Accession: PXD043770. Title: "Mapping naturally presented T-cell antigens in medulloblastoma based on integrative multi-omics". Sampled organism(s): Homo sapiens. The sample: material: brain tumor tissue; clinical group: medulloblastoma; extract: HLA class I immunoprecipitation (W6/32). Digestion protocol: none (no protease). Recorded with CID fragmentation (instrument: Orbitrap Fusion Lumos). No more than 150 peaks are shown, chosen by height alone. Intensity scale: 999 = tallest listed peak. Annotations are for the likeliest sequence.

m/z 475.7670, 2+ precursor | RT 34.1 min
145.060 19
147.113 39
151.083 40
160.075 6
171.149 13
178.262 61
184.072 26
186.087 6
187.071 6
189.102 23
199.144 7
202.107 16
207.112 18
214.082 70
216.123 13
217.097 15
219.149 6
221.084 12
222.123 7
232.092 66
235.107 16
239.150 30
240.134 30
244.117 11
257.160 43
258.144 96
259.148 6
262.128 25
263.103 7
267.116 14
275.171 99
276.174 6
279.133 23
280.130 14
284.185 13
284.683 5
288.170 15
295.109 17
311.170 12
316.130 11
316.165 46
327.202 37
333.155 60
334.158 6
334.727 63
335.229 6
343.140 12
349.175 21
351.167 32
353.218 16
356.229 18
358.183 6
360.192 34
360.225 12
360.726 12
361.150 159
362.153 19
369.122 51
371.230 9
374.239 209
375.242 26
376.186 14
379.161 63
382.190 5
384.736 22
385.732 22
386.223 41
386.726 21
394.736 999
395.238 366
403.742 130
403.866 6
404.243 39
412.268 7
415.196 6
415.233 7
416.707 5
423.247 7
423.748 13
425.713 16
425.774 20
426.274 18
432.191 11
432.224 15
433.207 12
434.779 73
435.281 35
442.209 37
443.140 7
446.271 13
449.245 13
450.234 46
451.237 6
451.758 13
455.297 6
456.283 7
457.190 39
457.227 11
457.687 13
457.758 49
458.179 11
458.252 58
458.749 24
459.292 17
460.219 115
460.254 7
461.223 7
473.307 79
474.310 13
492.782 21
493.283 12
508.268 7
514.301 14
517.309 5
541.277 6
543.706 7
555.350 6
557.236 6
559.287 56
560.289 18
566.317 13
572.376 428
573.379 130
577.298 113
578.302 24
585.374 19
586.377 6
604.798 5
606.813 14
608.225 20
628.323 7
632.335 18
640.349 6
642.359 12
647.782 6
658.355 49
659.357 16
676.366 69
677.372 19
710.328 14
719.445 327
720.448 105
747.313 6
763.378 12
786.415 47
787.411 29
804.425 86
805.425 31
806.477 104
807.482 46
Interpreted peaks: b2 at 145.060; y1 at 147.113; internal-VV-CO at 171.149; internal-VV at 199.144; internal-SF-CO at 207.112; b3-H2O at 214.082; internal-SF-H2O at 217.097; b3 at 232.092; internal-SF at 235.107; y2-H2O at 257.160; y2-NH3 at 258.144; y2-NH3 M+1 at 259.148; y2 at 275.171; y2 M+1 at 276.174; internal-VVQ at 327.202; a4 at 351.167; y3-H2O at 356.229; y6^2 at 360.225; b4-H2O at 361.150; b4-H2O M+1 at 362.153; y3 at 374.239; y3 M+1 at 375.242; b4 at 379.161; y7-H2O^2 at 394.736; y7-H2O^2 M+1 at 395.238; y7^2 at 403.742; y7^2 M+1 at 404.243; y8-H2O^2 at 423.247; internal-VVVQ at 426.274; y4-H2O at 455.297; y4-NH3 at 456.283; b5-H2O at 460.219; b5-H2O M+1 at 461.223; y4 at 473.307; y4 M+1 at 474.310; y5-NH3 at 555.350; b6-H2O at 559.287; b6-H2O M+1 at 560.289; y5 at 572.376; y5 M+1 at 573.379; b6 at 577.298; b6 M+1 at 578.302; b7-H2O at 658.355; b7-H2O M+1 at 659.357; b7 at 676.366; b7 M+1 at 677.372; y6 at 719.445; y6 M+1 at 720.448; b8-H2O at 786.415; b8 at 804.425; b8 M+1 at 805.425; y7 at 806.477; y7 M+1 at 807.482
Candidate peptides:
1. SGSFVVVQK - 0.99
Mods: none
Calculated mass: 949.5233 Da
Error: -4.0 ppm
Bond coverage: 7 of 8
Species: Homo sapiens
Precursor neutral mass: 949.519 Da